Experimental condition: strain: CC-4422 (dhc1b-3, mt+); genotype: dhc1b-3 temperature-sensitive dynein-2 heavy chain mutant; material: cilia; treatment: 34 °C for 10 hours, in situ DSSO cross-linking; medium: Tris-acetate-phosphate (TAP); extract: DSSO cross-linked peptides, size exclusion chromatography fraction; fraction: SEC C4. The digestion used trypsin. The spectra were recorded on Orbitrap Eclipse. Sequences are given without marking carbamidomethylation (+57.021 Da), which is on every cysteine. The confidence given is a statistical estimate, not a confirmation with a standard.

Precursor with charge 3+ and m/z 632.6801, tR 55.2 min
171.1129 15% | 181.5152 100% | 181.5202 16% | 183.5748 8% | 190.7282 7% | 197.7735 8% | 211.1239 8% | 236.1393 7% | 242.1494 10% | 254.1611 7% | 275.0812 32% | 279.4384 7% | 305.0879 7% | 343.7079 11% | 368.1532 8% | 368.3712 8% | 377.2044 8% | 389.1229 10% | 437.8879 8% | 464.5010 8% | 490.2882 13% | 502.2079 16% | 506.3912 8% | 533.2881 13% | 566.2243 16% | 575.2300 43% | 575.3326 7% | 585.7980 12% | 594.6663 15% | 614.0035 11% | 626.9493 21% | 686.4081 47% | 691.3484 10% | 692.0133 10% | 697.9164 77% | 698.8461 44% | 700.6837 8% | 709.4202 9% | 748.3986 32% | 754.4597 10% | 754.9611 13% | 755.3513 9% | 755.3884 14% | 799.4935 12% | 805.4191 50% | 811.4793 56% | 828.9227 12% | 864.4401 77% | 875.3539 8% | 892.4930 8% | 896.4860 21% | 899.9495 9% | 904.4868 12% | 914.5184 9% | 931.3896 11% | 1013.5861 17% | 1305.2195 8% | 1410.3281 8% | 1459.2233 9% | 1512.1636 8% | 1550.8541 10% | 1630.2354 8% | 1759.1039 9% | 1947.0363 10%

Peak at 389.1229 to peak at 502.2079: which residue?
Between the peaks lies a gap of 113.0850, matching leucine or isoleucine (L/I), for which the residue mass is 113.0841.

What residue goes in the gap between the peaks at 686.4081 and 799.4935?
Between the peaks lies a gap of 113.0854, matching leucine or isoleucine (L/I), for which the residue mass is 113.0841.

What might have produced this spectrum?
NCNLPGVKVDIPVLTEK - high

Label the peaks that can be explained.
275.0812 is b2 | 343.7079 is y6²⁺ | 377.2044 is y3 | 389.1229 is b3 | 490.2882 is y4 | 502.2079 is b4 | 594.6663 is y16³⁺ | 686.4081 is y6 | 697.9164 is y13²⁺ | 754.4597 is y14²⁺ | 754.9611 is y14²⁺ isotope | 755.3513 is b7 | 799.4935 is y7 | 811.4793 is y15²⁺ | 914.5184 is y8 | 1013.5861 is y9